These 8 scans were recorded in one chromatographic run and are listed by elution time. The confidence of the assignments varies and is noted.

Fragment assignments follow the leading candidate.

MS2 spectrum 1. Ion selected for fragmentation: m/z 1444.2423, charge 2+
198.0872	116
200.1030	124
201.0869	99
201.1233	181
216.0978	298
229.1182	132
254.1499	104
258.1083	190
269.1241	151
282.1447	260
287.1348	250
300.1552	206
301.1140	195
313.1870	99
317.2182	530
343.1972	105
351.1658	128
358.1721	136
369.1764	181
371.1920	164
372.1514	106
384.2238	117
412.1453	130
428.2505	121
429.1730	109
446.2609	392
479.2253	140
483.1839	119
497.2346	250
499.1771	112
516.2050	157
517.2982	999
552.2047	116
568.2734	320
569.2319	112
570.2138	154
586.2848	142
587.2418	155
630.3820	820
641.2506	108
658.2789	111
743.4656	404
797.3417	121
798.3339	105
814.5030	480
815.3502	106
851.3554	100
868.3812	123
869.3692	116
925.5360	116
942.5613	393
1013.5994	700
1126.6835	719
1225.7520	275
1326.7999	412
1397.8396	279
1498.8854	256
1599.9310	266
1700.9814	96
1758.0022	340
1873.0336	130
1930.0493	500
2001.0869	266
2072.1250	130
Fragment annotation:
317.2182  y3+ +GLK
446.2609  y4+ +E
517.2982  y5+ +A
630.3820  y6+ +I
743.4656  y7+ +I
814.5030  y8+ +A
942.5613  y9+ +Q
1013.5994  y10+ +A
1126.6835  y11+ +L
1225.7520  y12+ +V
1326.7999  y13+ +T
1397.8396  y14+ +A
1498.8854  y15+ +T
1599.9310  y16+ +T
1700.9814  y17+ +T
1758.0022  y18+ +G
1873.0336  y19+ +D
1930.0493  y20+ +G
2001.0869  y21+ +A
2072.1250  y22+ +A
229.1182  b2+ +EV
300.1552  b3+ +A
586.2848  b6+ +SQA
815.3502  b8+ +ND
428.2505  y4-H2O+
925.5360  y9-NH3+
282.1447  b3-H2O+
369.1764  b4-H2O+
497.2346  b5-H2O+
568.2734  b6-H2O+
797.3417  b8-H2O+
798.3339  b8-NH3+
868.3812  b9-H2O+
869.3692  b9-NH3+
201.1233  a2+
198.0872  int(SQ-H2O)
200.1030  int(QA)
201.0869  int(AE)
216.0978  int(SQ)
258.1083  int(DAA)
269.1241  int(ASQ-H2O)
287.1348  int(ASQ)
301.1140  int(AND)
313.1870  int(LAQ)
358.1721  int(ASQA)
371.1920  int(IAEG)
372.1514  int(ANDA)
384.2238  int(LAQA)
429.1730  int(QAND)
Match: EVASQANDAAGDGTTTATVLAQAIIAEGLK via the M+1 peak
Posterior probability: 99%
Theoretical neutral mass: 2885.4618 Da; Bonds covered: 23 of 29; Source protein: Chaperonin GroEL (groL1, B6ENX0); Protein's organism: Aliivibrio salmonicida; Precursor neutral mass: 2886.470 Da (M+1 peak); Order taken from the database: E1-V2, S4-A6, N7-D8, G28-K30

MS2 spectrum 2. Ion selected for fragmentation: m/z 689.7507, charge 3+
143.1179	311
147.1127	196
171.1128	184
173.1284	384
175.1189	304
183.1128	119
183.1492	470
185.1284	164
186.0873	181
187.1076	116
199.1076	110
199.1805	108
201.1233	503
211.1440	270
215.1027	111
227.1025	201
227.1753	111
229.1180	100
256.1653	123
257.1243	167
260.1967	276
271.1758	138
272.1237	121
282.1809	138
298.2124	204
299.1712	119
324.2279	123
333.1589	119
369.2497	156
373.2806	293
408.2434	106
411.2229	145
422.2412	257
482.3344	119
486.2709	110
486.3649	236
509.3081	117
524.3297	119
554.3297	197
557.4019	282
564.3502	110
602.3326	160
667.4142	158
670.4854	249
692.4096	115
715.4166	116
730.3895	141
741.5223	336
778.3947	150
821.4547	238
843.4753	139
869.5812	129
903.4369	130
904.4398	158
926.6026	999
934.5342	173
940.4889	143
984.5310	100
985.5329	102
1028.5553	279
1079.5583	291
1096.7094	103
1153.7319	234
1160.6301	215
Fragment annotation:
147.1127  y1+ +K
260.1967  y2+ +L
373.2806  y3+ +L
486.3649  y4+ +L
557.4019  y5+ +A
670.4854  y6+ +L
741.5223  y7+ +A
869.5812  y8+ +Q
926.6026  y9+ +G
1096.7094  y11+ +GI
1153.7319  y12+ +G
333.1589  b2+ +[Carbamidomethyl]-M[Oxidation]K
602.3326  b5+ +VAV
715.4166  b6+ +I
843.4753  b8+ +GA
422.2412  b8++
486.2709  b10++ +AG
1028.5553  b11+ +G
186.0873  int(AGG)
256.1653  int(ALA)
257.1243  int(GQA)
298.2124  int(LAL)
299.1712  int(IGQ)
369.2497  int(ALAL)
Match: [Carbamidomethyl]-M[Oxidation]KVAVIGAAGGIGQALALLLK
Posterior probability: 40%
Runners-up: M[Oxidation]K[Carbamidomethyl]VAVIGAAGGIGQALALLLK, probability 35%
The peaks do not settle the modification site.
Precursor neutral mass: 2066.230 Da

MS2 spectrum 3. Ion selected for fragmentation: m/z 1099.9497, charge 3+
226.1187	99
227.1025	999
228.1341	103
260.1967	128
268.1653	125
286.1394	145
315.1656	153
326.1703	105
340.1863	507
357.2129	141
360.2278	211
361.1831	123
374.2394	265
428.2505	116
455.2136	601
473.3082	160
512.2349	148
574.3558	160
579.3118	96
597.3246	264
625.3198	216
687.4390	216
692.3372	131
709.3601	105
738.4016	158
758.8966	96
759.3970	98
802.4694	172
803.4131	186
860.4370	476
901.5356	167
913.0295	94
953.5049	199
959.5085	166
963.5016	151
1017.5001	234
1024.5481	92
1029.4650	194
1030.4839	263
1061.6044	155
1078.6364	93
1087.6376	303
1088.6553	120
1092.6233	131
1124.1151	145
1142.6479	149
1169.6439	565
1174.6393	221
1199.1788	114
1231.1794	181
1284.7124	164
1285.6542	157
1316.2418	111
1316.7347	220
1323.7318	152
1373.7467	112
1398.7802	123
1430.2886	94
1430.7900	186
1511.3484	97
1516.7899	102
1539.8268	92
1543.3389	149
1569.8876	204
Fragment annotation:
260.1967  y2+ +LK
374.2394  y3+ +N
473.3082  y4+ +V
574.3558  y5+ +T
687.4390  y6+ +L
802.4694  y7+ +D
901.5356  y8+ +V
1087.6376  y10+ +SV
1569.8876  y15+
913.0295  y17++ +RV
1124.1151  y21++
1174.6393  y22++ +T
1231.1794  y23++ +L
1316.2418  y25++ +GL
1373.7467  y26++ +N[Deamidated]
1430.2886  y27++ +L
1543.3389  y29++ +PE
357.2129  y3-NH3+
1199.1788  y23-CH4SO++
286.1394  int(LN[Deamidated]G)
315.1656  int(TVN)
340.1863  int(IPE)
428.2505  int(LTVN)
455.2136  int(PELN[Deamidated])
512.2349  int(PELN[Deamidated]G)
625.3198  int(PELN[Deamidated]GL)
1316.7347  y25++ iso1
1430.7900  y27++ iso1
Match: VIPELN[Deamidated]GLLTGM[Oxidation]AFRVPTANVSVVDLTVNLK
Posterior probability: 90%
Theoretical neutral mass: 3296.8054 Da; Bonds covered: 17 of 30; Source protein: Glyceraldehyde-3-phosphate dehydrogenase (gap, B6ENP0); Protein's organism: Aliivibrio salmonicida; Precursor neutral mass: 3296.827 Da; Order taken from the database: V1-I2, P3-E4, G7-L8, G11-F14, R15-V16, P17-V21, S22-V23, L30-K31

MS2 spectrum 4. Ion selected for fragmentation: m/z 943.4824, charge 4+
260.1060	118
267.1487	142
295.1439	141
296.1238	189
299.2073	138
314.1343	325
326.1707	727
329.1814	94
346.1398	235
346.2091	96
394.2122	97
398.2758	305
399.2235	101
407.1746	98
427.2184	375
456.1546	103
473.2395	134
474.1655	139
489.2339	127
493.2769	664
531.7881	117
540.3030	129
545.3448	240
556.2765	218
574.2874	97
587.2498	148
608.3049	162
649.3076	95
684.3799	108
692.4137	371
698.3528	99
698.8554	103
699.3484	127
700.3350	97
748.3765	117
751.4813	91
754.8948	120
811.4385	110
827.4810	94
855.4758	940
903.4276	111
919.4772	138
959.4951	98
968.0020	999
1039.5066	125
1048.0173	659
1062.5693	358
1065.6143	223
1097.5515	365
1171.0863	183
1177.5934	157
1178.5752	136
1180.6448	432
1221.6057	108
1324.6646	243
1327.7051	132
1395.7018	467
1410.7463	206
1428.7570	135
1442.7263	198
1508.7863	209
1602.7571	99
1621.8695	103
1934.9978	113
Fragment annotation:
346.2091  y3+ +QAK
493.2769  y4+ +F
608.3049  y5+ +D
1062.5693  y9+
531.7881  y9++
1177.5934  y10+ +D
1324.6646  y11+ +F
1395.7018  y12+ +A
698.3528  y12++
1508.7863  y13+ +I
754.8948  y13++
1621.8695  y14+ +L
811.4385  y14++
919.4772  y16++ +SE
1934.9978  y17+ +P
968.0020  y17++
1048.0173  y18++ +C[Carbamidomethyl]
1097.5515  y19++ +V
1171.0863  y20++ +F
1221.6057  y21++ +T
299.2073  b3+ +KAV
398.2758  b4+ +V
545.3448  b5+ +F
692.4137  b6+ +F
855.4758  b7+ +Y
1065.6143  b9+ +PL
1180.6448  b10+ +D
1327.7051  b11+ +F
1428.7570  b12+ +T
329.1814  y3-NH3+
959.4951  y17-NH3++
1039.5066  y18-NH3++
1410.7463  b12-H2O+
827.4810  a7+
260.1060  int(VC[Carbamidomethyl])
267.1487  int(FF-CO)
295.1439  int(FF)
296.1238  int(PSE-H2O)
314.1343  int(PSE)
326.1707  int(PLD)
394.2122  int(VFF)
407.1746  int(FVC[Carbamidomethyl])
427.2184  int(PSEL)
473.2395  int(PLDF)
474.1655  int(C[Carbamidomethyl]PSE)
489.2339  int(YPLD)
540.3030  int(PSELI)
574.2874  int(PLDFT)
698.8554  y12++ iso1
Match: KAVVFFYPLDFTFVC[Carbamidomethyl]PSELIAFDNRLADFQAK via the M+2 peak
Posterior probability: 99%
Theoretical neutral mass: 3767.9062 Da; Bonds covered: 22 of 31; Source protein: Thioredoxin peroxidase (VSAL_I2441, B6EK71); Protein's organism: Aliivibrio salmonicida; Precursor neutral mass: 3769.900 Da (M+2 peak); Order taken from the database: K1-V3, P8-L9, S17-E18, N24-A27, Q30-K32

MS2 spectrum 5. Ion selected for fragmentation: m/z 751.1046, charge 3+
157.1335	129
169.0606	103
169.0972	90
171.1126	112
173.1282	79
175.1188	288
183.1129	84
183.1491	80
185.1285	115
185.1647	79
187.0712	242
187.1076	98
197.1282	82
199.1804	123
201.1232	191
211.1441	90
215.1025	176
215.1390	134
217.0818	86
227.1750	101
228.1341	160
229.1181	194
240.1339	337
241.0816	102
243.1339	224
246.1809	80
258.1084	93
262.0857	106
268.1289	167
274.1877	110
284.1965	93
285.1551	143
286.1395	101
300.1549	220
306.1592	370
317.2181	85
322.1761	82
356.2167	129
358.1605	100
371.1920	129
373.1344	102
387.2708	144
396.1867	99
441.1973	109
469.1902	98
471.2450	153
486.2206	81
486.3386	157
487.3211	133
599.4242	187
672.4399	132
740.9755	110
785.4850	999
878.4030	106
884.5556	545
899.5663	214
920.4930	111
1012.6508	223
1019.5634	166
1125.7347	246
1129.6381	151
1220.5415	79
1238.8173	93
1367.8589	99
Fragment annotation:
246.1809  y2+ +VK
317.2181  y3+ +A
487.3211  y5+ +GL
672.4399  y6+ +K[Carbamidomethyl]
899.5663  y8+ +NL
1012.6508  y9+ +L
1125.7347  y10+ +L
1238.8173  y11+ +I
1367.8589  y12+ +E
740.9755  y13++ +L
187.0712  b2+ +EG
286.1395  b3+ +V
169.0606  b2-H2O+
268.1289  b3-H2O+
396.1867  b4-H2O+
284.1965  int(LAV)
285.1551  int(GVQ)
356.2167  int(ILE)
358.1605  int(EDI)
373.1344  int(QED)
471.2450  int(EDIL)
486.2206  int(QEDI)
Match: EGVQEDILEILLNLK[Carbamidomethyl]GLAVK
Posterior probability: 75%
Precursor neutral mass: 2250.292 Da

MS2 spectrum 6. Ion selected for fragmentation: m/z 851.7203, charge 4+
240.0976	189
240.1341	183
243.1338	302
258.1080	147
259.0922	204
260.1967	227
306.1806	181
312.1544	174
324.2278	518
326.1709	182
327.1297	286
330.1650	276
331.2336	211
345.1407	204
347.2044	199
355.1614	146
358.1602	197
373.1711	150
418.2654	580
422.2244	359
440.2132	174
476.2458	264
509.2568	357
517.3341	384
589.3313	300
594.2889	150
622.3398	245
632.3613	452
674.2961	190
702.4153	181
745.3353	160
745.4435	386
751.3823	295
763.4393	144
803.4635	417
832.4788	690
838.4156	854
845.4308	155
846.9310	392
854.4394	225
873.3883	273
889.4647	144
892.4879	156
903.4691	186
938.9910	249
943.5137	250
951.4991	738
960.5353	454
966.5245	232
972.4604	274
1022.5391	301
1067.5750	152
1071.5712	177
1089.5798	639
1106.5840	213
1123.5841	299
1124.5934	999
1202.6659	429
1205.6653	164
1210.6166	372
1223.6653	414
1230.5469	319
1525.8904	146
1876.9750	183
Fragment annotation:
260.1967  y2+ +IK
331.2336  y3+ +A
418.2654  y4+ +S
517.3341  y5+ +V
632.3613  y6+ +D
745.4435  y7+ +I
832.4788  y8+ +S
960.5353  y9+ +Q
1089.5798  y10+ +E
1202.6659  y11+ +L
1525.8904  y14+ +PLL
763.4393  y14++
373.1711  b4+
846.9310  b16++
903.4691  b17++ +L
1876.9750  b18+ +A
938.9910  b18++
943.5137  y9-NH3+
1071.5712  y10-H2O+
240.1341  b3-H2O+
355.1614  b4-H2O+
838.4156  b16-NH3++
312.1544  int(LTD-H2O)
324.2278  int(PLL)
327.1297  int(EQS-H2O)
330.1650  int(LTD)
345.1407  int(EQS)
Match: AVSDNNSILAHQILTDLAPLLLEQSIDVSAIK via the M+2 peak
Posterior probability: 90%
Theoretical neutral mass: 3400.8454 Da; Bonds covered: 14 of 31; Source protein: Membrane protein (VSAL_II0522, B6ERE3); Protein's organism: Aliivibrio salmonicida; Precursor neutral mass: 3402.852 Da (M+2 peak); Order taken from the database: A1-D4, N5-D16, P19-L21, I31-K32

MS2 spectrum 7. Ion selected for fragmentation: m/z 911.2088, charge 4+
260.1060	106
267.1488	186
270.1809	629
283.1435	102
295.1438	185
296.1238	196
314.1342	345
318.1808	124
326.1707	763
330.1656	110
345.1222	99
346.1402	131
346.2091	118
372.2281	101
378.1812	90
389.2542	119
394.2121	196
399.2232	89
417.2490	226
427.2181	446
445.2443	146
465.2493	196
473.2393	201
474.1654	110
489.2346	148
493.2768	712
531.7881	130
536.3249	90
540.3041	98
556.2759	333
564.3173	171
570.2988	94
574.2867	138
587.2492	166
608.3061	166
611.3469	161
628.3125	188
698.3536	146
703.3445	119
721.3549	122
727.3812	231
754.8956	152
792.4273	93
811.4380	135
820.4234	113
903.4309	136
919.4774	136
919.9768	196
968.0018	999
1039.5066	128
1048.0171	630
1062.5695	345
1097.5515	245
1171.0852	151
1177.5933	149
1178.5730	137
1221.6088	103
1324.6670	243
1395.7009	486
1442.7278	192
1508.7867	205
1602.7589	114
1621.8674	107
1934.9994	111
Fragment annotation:
346.2091  y3+ +QAK
493.2768  y4+ +F
608.3061  y5+ +D
792.4273  y7+ +LA
1062.5695  y9+ +NR
531.7881  y9++
1177.5933  y10+ +D
1324.6670  y11+ +F
1395.7009  y12+ +A
698.3536  y12++
1508.7867  y13+ +I
754.8956  y13++
1621.8674  y14+ +L
811.4380  y14++
919.4774  y16++ +SE
1934.9994  y17+ +P
968.0018  y17++
1048.0171  y18++ +C[Carbamidomethyl]
1097.5515  y19++ +V
1171.0852  y20++ +F
1221.6088  y21++ +T
270.1809  b3+ +AVV
417.2490  b4+ +F
564.3173  b5+ +F
727.3812  b6+ +Y
1039.5066  y18-NH3++
389.2542  a4+
536.3249  a5+
260.1060  int(VC[Carbamidomethyl])
267.1488  int(FF-CO)
295.1438  int(FF)
296.1238  int(PSE-H2O)
314.1342  int(PSE)
326.1707  int(PLD)
330.1656  int(SEL)
345.1222  int(C[Carbamidomethyl]PS)
394.2121  int(VFF)
427.2181  int(PSEL)
473.2393  int(PLDF)
474.1654  int(C[Carbamidomethyl]PSE)
489.2346  int(YPLD)
540.3041  int(PSELI)
574.2867  int(PLDFT)
721.3549  int(PLDFTF)
919.9768  y16++ iso1
Match: AVVFFYPLDFTFVC[Carbamidomethyl]PSELIAFDNRLADFQAK via the M+1 peak
Posterior probability: 99%
Theoretical neutral mass: 3639.8112 Da; Bonds covered: 20 of 30; Source protein: Thioredoxin peroxidase (VSAL_I2441, B6EK71); Protein's organism: Aliivibrio salmonicida; Precursor neutral mass: 3640.806 Da (M+1 peak); Order taken from the database: A1-V3, P7-F10, S16-E17, N23-R24, L25-A26, Q29-K31

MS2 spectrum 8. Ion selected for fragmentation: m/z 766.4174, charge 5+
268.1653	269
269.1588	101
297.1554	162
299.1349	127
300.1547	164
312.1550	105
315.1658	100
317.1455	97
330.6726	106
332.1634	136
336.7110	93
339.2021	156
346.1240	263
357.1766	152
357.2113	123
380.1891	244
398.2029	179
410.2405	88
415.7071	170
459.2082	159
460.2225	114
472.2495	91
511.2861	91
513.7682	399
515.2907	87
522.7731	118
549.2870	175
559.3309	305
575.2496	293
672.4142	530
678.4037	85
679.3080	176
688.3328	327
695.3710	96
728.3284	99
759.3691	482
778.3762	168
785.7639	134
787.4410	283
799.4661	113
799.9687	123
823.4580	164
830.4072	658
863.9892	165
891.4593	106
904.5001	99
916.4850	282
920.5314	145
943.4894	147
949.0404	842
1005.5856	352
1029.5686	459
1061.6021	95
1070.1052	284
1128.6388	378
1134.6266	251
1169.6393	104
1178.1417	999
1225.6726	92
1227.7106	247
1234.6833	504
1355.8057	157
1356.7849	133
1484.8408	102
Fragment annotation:
559.3309  y5+
672.4142  y6+ +L
336.7110  y6++
787.4410  y7+ +D
916.4850  y8+ +E
1029.5686  y9+ +L
515.2907  y9++
1128.6388  y10+ +V
1227.7106  y11+ +V
1355.8057  y12+ +K
678.4037  y12++
1484.8408  y13+ +E
799.4661  y14++ +L
863.9892  y15++ +E
920.5314  y16++ +L
949.0404  y17++ +G
1005.5856  y18++ +I
1070.1052  y19++ +E
1134.6266  y20++ +E
1178.1417  y21++ +S
785.7639  y21+++
1234.6833  y22++ +I
823.4580  y22+++
904.5001  y25+++ +GSV
332.1634  b3+ +AM[Oxidation]L
460.2225  b4+ +Q
575.2496  b5+ +D
688.3328  b6+ +I
759.3691  b7+ +A
830.4072  b8+ +A
943.4894  b9+ +L
1169.6393  y21-NH3++
1225.6726  y22-H2O++
268.1653  b3-CH4SO+
695.3710  b7-CH4SO+
300.1547  int(DIA)
315.1658  int(AGSV)
317.1455  int(TAGS)
339.2021  int(EKV-H2O)
346.1240  int(SEE)
357.1766  int(LQD)
357.2113  int(EKV)
459.2082  int(ISEE)
799.9687  y14++ iso1
Match: AM[Oxidation]LQDIAALTAGSVISEEIGLELEKVVLEDLGQAKR via the M+2 peak
Posterior probability: 99%
Theoretical neutral mass: 3825.0445 Da; Bonds covered: 26 of 35; Source protein: Chaperonin GroEL (groL1, B6ENX0); Protein's organism: Aliivibrio salmonicida; Precursor neutral mass: 3827.051 Da (M+2 peak); Order taken from the database: A1-L3, T10-A11, G12-V14, G32-R36

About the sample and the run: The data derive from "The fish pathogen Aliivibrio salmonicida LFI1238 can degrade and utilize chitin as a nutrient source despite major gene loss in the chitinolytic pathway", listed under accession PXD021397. The sample under study is from Aliivibrio salmonicida LFI1238. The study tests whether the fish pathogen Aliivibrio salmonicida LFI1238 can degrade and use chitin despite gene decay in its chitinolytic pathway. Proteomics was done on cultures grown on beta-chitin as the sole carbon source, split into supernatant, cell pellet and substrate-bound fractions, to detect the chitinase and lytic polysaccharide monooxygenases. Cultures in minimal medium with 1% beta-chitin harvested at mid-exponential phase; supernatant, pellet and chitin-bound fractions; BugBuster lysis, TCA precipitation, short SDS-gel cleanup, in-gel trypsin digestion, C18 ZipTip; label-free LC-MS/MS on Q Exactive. Sample details: strain: LFI1238; medium: minimal medium with 1% beta-chitin as sole carbon source; time: mid-exponential phase. Proteins were subjected to digestion with trypsin. MS2 spectra: HCD, acquired on Q Exactive.